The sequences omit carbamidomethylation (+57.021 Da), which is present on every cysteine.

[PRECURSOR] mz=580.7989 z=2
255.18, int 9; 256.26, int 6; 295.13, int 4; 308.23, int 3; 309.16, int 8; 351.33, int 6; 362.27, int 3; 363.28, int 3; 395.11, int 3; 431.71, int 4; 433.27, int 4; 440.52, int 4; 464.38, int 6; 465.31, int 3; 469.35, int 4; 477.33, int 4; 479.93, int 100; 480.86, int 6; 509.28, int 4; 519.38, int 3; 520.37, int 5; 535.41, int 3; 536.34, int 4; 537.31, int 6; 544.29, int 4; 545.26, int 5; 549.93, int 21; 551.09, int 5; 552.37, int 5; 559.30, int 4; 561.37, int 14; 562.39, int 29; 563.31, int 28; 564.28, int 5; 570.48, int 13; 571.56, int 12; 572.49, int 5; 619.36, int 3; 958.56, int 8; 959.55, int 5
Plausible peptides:
1. (+42.01)-M(+15.99)LSSFPHRK (high, 90%)
PTMs: acetylation on the N-terminus and oxidation on M1 | Chemical formula: C51H81N15O14S | Matched intensity: 4% | Bond coverage: 1 of 8 | From protein: Golgi-associated RAB2 interactor protein 1B (GARIN1B, Q96KD3) | Observed mass: 1159.583 Da
Labelled peaks:
255.18, int 9 [?]; 256.26, int 6 [?]; 295.13, int 4 [?]; 308.23, int 3 [?]; 309.16, int 8 [?]; 351.33, int 6 [?]; 362.27, int 3 [a3]; 363.28, int 3 [?]; 395.11, int 3 [?]; 431.71, int 4 [?]; 433.27, int 4 [?]; 440.52, int 4 [?]; 464.38, int 6 [?]; 465.31, int 3 [?]; 469.35, int 4 [?]; 477.33, int 4 [?]; 479.93, int 100 [?]; 480.86, int 6 [?]; 509.28, int 4 [?]; 519.38, int 3 [?]; 520.37, int 5 [y4-NH3]; 535.41, int 3 [?]; 536.34, int 4 [?]; 537.31, int 6 [y4]; 544.29, int 4 [?]; 545.26, int 5 [?]; 549.93, int 21 [?]; 551.09, int 5 [?]; 552.37, int 5 [?]; 559.30, int 4 [?]; 561.37, int 14 [?]; 562.39, int 29 [?]; 563.31, int 28 [?]; 564.28, int 5 [?]; 570.48, int 13 [?]; 571.56, int 12 [?]; 572.49, int 5 [?]; 619.36, int 3 [?]; 958.56, int 8 [?]; 959.55, int 5 [?]

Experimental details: The analysed material came from Homo sapiens. Experimental condition: material: carotid atherosclerotic plaque tissue; clinical group: carotid atherosclerosis; method: SDS-PAGE in-gel tryptic digest, label-free LC-MS/MS; fraction: gel band 7. Proteolysis was carried out with trypsin. The experiment used CID for fragmentation. Fragment m/z values are accurate only to about 0.5.